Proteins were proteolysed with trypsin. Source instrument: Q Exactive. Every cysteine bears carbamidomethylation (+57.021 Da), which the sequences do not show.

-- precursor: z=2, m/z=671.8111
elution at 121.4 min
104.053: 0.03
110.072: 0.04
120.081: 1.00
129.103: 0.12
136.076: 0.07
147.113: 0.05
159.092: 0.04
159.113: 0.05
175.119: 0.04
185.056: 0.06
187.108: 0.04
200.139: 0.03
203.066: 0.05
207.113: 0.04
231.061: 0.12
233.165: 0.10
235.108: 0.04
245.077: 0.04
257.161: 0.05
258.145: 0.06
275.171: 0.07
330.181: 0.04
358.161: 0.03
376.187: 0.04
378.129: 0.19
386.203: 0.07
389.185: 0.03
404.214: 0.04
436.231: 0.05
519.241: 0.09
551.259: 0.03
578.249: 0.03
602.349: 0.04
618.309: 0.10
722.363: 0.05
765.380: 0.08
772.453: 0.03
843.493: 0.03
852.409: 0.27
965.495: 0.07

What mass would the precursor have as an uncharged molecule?
1341.608 Da. Working: subtract the proton mass 1.00728 from the m/z, then multiply by 2.

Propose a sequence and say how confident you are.
1. DDFLSFVDEQK 0.99

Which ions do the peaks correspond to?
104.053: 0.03 [unknown]
110.072: 0.04 [unknown]
120.081: 1.00 [immonium F]
129.103: 0.12 [y1-H2O]
136.076: 0.07 [unknown]
147.113: 0.05 [y1]
159.092: 0.04 [unknown]
159.113: 0.05 [unknown]
175.119: 0.04 [unknown]
185.056: 0.06 [unknown]
187.108: 0.04 [unknown]
200.139: 0.03 [unknown]
203.066: 0.05 [a2]
207.113: 0.04 [int SF-CO]
231.061: 0.12 [b2]
233.165: 0.10 [unknown]
235.108: 0.04 [int SF]
245.077: 0.04 [int DE]
257.161: 0.05 [y2-H2O]
258.145: 0.06 [y2-NH3]
275.171: 0.07 [y2]
330.181: 0.04 [unknown]
358.161: 0.03 [unknown]
376.187: 0.04 [int DFL]
378.129: 0.19 [b3]
386.203: 0.07 [y3-H2O]
389.185: 0.03 [unknown]
404.214: 0.04 [y3]
436.231: 0.05 [unknown]
519.241: 0.09 [y4]
551.259: 0.03 [unknown]
578.249: 0.03 [b5]
602.349: 0.04 [unknown]
618.309: 0.10 [y5]
722.363: 0.05 [unknown]
765.380: 0.08 [y6]
772.453: 0.03 [unknown]
843.493: 0.03 [unknown]
852.409: 0.27 [y7]
965.495: 0.07 [y8]

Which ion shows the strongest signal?
m/z 120.081, ion immonium F, the immonium ion of phenylalanine.

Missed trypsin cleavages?
Missed sites: 0.

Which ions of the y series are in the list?
y1, y2, y3, y4, y5, y6, y7 and y8.

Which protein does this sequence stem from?
Thioredoxin-related transmembrane protein 1 (tmx1, A0A8C4NYY5), residues 138 to 148.